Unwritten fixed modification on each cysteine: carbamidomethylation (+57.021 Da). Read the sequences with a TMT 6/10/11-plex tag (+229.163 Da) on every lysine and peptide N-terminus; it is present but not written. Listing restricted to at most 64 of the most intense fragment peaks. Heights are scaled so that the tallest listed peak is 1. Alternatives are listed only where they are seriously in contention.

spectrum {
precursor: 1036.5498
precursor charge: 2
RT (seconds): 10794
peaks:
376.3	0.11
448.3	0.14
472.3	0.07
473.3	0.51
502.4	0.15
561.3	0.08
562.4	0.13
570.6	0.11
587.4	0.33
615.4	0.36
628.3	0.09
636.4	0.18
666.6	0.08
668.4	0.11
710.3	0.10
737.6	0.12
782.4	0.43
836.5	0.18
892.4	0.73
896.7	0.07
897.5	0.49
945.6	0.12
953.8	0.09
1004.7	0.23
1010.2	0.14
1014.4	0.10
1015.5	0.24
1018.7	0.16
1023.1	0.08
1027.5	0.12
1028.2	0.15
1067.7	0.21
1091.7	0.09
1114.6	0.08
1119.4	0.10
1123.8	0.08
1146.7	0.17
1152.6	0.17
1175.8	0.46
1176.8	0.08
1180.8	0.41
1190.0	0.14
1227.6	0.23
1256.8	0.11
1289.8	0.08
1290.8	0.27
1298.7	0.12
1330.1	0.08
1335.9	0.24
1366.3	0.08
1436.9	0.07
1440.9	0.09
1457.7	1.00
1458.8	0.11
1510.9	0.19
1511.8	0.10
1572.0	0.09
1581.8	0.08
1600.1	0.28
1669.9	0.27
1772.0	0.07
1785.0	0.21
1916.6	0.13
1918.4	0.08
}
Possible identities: {"AGSGIPAGINIPNYDDLR": "confident"}
PTMs: only the fixed ones; Chemical formula: C88[13C]4H147N24[15N]O29; Monoisotopic mass: 2071.0901 Da; Matched intensity: 37%; Backbone bonds with an ion: 9 of 17; Specificity: one end was not made by the enzyme
Annotated peaks: b(4) (502.4); a(5) (587.4); b(5) (615.4); y(11)-H2O²⁺ (636.4); y(7) (892.4); b(9) (953.8); precursor-H2O²⁺ (1027.5); b(10) (1067.7); b(11) (1180.8); y(11) (1289.8); y(13)-NH3 (1440.9); y(13) (1457.7); y(13)+i (1458.8); b(15) (1669.9); y(17) (1772.0); b(16) (1785.0)

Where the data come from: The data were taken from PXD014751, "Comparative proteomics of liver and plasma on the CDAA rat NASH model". The sample analysed here came from Rattus norvegicus. Conditions of this sample: strain: Han Wistar (RjHan:WI); time: 12 weeks on diet; diet: CDAA and CSAA animals mixed in one TMT plex. The enzyme used for digestion was trypsin. Note that the data were acquired on Orbitrap Fusion Lumos with CID fragmentation. Expect fragment mass errors of up to 0.5 m/z.